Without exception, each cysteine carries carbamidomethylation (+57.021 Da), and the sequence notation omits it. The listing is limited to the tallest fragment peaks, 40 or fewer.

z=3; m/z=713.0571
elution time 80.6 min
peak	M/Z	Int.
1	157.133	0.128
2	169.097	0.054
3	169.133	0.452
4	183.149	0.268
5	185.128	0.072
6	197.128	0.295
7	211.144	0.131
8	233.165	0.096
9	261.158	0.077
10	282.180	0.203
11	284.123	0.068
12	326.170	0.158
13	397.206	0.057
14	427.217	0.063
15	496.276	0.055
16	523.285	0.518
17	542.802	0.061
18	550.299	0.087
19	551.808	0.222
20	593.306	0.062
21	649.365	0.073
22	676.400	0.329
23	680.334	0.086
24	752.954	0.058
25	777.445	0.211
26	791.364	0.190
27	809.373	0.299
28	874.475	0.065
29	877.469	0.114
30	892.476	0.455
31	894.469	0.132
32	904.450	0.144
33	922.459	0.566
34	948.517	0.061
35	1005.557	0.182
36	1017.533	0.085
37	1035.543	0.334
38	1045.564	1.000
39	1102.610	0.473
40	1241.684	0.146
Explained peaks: 676.400 [y6], 777.445 [y7], 892.476 [y8], 1005.557 [y9], 1102.610 [y10], 551.808 [y10++], 593.306 [b5], 680.334 [b6], 809.373 [b7], 922.459 [b8], 1035.543 [b9], 542.802 [y10-H2O++], 791.364 [b7-H2O], 904.450 [b8-H2O], 1017.533 [b9-H2O], 894.469 [a8], 169.097 [internal PA], 183.149 [internal LP-CO], 211.144 [internal LP], 326.170 [internal PLD], 427.217 [internal PLDT]
Hits:
  ELNVHSEILPLDTPAFTLK: 99%
Modified residues: none
Formula: C98H157N23O30
Matched intensity: 55%
Backbone bonds with an ion: 9 of 18
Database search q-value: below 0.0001
Species: Nasonia vitripennis
Precursor neutral mass: 2136.149 Da
Residues the ladder does not order: E1-H5, P14-K19
Looks chimeric with: ALPVPADIVFAANK (2+, m/z 713.41): 185.128 [b2], 282.180 [b3], 550.299 [y5], 649.365 [y6], 877.469 [y8], 948.517 [y9], 1045.564 [y10], 1241.684 [y12]

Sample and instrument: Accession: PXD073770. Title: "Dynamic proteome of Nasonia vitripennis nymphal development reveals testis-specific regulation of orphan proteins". In terms of species, the sample is from Nasonia vitripennis. Peptides were produced with trypsin as the protease. Note that the instrument was Q Exactive HF.